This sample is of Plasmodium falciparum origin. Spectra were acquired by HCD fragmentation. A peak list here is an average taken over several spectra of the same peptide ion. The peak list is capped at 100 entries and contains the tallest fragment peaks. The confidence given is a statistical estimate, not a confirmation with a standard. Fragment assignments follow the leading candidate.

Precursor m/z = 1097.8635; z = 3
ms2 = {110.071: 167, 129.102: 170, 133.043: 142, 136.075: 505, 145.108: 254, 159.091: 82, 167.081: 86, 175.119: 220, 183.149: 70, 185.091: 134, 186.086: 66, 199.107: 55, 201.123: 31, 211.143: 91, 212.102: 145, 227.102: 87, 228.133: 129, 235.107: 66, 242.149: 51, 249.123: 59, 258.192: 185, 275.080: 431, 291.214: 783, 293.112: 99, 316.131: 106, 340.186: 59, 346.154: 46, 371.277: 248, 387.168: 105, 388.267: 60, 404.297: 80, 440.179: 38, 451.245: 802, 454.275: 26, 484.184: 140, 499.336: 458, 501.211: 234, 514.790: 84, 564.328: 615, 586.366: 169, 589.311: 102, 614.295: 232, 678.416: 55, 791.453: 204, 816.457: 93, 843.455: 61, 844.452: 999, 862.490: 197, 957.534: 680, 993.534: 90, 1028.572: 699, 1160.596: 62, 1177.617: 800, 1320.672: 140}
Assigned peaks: 291.214 y1 +K(+144.10), 451.245 y2 +C(+57.02), 564.328 y3 +I, 791.453 y5 +NI, 862.490 y6 +A, 993.534 y7 +M, 1177.617 y9 +PS, 589.311 y9++, 258.192 b1 +(+144.10)-L, 371.277 b2 +I, 499.336 b3 +Q, 586.366 b4 +S, 844.452 b6 +EE, 957.534 b7 +L, 1028.572 b8 +A, 1320.672 b10 +YE, 1160.596 y9-NH3, 816.457 a6, 167.081 int. PS-H2O, 185.091 int. PS, 186.086 int. AN, 228.133 int. NI, 235.107 int. AY, 242.149 int. IQ, 275.080 int. C(+57.02)N, 293.112 int. YE, 316.131 int. PSM, 387.168 int. PSMA, 440.179 int. YEF, 501.211 int. PSMAN, 614.295 int. PSMANI, 133.043 Imm-C(cam), 136.075 Imm-Y, 145.108 tag ion
Top hit: (+144.10)-LIQSEELAYEFC(+57.02)NC(+57.02)GGVPSMANIIC(+57.02)K(+144.10), 0.99
PTMs: an iTRAQ 4-plex tag on the N-terminus, carbamidomethylation on C12, carbamidomethylation on C14, carbamidomethylation on C25 and an iTRAQ 4-plex tag on K26 | Formula: C136[13C]6H227N35[15N]2O44S4 | Theoretical neutral mass: 3290.5687 Da | Explained intensity: 85%